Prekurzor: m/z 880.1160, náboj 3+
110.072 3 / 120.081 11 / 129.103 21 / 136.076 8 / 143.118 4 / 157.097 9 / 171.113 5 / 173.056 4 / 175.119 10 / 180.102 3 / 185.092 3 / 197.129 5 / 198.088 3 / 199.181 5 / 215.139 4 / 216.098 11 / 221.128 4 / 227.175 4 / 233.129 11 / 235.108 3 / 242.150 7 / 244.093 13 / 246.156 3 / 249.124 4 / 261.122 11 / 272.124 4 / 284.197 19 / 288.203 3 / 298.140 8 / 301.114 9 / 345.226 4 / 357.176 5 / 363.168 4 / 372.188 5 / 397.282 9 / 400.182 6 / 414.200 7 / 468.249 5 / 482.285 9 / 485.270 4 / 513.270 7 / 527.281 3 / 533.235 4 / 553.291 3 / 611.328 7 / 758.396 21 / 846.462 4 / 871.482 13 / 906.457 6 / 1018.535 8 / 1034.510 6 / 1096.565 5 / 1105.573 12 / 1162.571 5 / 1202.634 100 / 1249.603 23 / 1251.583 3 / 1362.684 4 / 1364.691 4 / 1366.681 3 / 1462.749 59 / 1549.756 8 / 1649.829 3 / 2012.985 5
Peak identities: imm. H (110.072), imm. F (120.081), a2 (129.103), imm. Y (136.076), int(VA-CO) (143.118), b2 (157.097), int(VA) (171.113), int(DG) (173.056), y1 (175.119), int(SP) (185.092), int(LT-H2O) (197.129), int(NT-H2O) (198.088), int(LL-CO) (199.181), int(LT) (215.139), int(NT) (216.098), int(TF-CO) (221.128), int(LL) (227.175), y4-NH3++ (233.129), int(SF) (235.108), int(GAL) (242.150), int(DGA) (244.093), y2 (246.156), int(TF) (249.124), int(PY) (261.122), b3 (272.124), y3 (345.226), int(DGAL) (357.176), int(TFN) (363.168), a5 (372.188), b5 (400.182), y4 (482.285), a6 (485.270), b6 (513.270), y9++ (553.291), y5 (611.328), y6 (758.396), y7 (871.482), y8 (1018.535), y9 (1105.573), y10 (1202.634), y12 (1462.749), y17 (2012.985)
Sequence: GVDGALLTFNTSPYPSFIFEHVAR (confidence 99%)
Elemental formula: C123H180N30O35
Theoretical neutral mass: 2637.3227 Da
Mass error: +1.3 ppm
Matched intensity: 76%
Backbone bonds with an ion: 16 of 23
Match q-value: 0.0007
Residues whose order the peaks leave open: G1-V2, G4-A5, T8-S12, P13-Y14

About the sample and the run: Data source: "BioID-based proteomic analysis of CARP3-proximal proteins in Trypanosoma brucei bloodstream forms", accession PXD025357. Sample from Trypanosoma brucei. Conditions of this sample: material: cells; time: bloodstream form. The digestion used trypsin. MS used: Q Exactive. Peaks come from MaxQuant's processed lists, in which most multiply charged fragments are given as 1+.